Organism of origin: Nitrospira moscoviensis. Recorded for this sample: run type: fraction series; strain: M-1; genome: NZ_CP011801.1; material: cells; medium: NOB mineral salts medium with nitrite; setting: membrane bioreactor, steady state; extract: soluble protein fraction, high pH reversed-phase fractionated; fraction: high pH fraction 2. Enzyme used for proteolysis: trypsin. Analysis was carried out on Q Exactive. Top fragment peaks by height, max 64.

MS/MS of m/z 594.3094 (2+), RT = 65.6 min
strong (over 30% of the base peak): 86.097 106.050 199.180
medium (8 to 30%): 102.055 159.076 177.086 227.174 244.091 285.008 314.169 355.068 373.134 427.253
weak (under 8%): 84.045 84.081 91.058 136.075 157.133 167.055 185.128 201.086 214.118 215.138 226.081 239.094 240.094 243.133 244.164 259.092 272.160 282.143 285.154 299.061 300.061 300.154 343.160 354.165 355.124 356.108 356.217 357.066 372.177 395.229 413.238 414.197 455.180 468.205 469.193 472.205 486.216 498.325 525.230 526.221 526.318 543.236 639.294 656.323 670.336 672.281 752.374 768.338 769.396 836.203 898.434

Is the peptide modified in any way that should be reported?
None.

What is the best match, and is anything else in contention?
LLEAVNEELAS, very high, 99%

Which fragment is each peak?
84.045 [imm(E-H2O)], 86.097 [imm(L/I)], 102.055 [imm(E)], 106.050 [y1], 157.133 [internal-LA-CO], 159.076 [y2-H2O], 177.086 [y2], 185.128 [internal-LA], 199.180 [a2], 201.086 [internal-EA], 214.118 [internal-VN], 215.138 [internal-LE-CO], 226.081 [internal-NE-H2O], 227.174 [b2], 243.133 [internal-LE], 244.091 [internal-NE], 259.092 [internal-EE], 272.160 [y3-H2O], 282.143 [internal-EAV-H2O], 285.154 [internal-AVN], 300.154 [internal-EAV], 314.169 [internal-LEA], 343.160 [internal-VNE], 354.165 [internal-EEL-H2O], 355.124 [internal-NEE-H2O], 356.217 [b3], 372.177 [internal-EEL], 373.134 [internal-NEE], 413.238 [internal-LEAV], 414.197 [internal-EAVN], 427.253 [b4], 472.205 [internal-VNEE], 486.216 [internal-NEEL], 498.325 [a5], 526.318 [b5], 752.374 [b7-NH3], 769.396 [b7], 898.434 [b8]

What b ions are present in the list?
b2, b3, b4, b5, b7 and b8.

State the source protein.
Response regulator, CheY like (NITMOv2_2436, A0A0K2GDA1), residues 110 to 120.

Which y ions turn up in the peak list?
y1 and y2.